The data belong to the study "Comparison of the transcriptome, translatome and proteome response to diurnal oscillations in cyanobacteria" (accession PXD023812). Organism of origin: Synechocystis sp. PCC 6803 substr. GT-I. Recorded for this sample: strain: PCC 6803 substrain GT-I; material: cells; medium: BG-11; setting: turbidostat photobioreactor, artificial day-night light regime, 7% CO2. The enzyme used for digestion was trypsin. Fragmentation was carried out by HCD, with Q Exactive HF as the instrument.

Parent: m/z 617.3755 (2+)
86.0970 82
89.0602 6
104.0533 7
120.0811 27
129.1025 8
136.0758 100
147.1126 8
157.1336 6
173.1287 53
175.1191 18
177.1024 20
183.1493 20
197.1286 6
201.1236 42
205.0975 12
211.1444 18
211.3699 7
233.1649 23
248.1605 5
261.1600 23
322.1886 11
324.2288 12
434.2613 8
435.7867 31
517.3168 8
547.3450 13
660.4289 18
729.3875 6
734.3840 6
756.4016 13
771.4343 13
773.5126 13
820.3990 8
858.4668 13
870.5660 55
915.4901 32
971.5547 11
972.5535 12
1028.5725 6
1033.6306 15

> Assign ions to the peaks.
| m/z | ion |
|---|---|
| 136.0758 | imm. Y |
| 86.0970 | imm. L/I |
| 870.5660 | y8 |
| 173.1287 | a2 |
| 201.1236 | b2 |
| 435.7867 | y8^2 |
| 183.1493 | int. PL-CO |
| 211.1444 | int. PL |
| 660.4289 | y6 |
| 1033.6306 | y9 |
| 547.3450 | y5 |
| 773.5126 | y7 |
| 324.2288 | int. PLI |
| 434.2613 | y4 |
| 129.1025 | y1-H2O |
| 517.3168 | y9^2 |
| 147.1126 | y1 |
| 248.1605 | y2 |

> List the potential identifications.
SLYPLILSVTK
ID confidence: almost certain

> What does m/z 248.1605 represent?
The peak at m/z 248.1605 is assigned to y2, which represents the last 2 residues (TK), charge 1+.

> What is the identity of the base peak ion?
That's imm. Y at m/z 136.0758, in other words the immonium ion of tyrosine.

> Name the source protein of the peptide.
Dihydroorotate dehydrogenase (quinone) (pyrD, P74782), residues 7 to 17.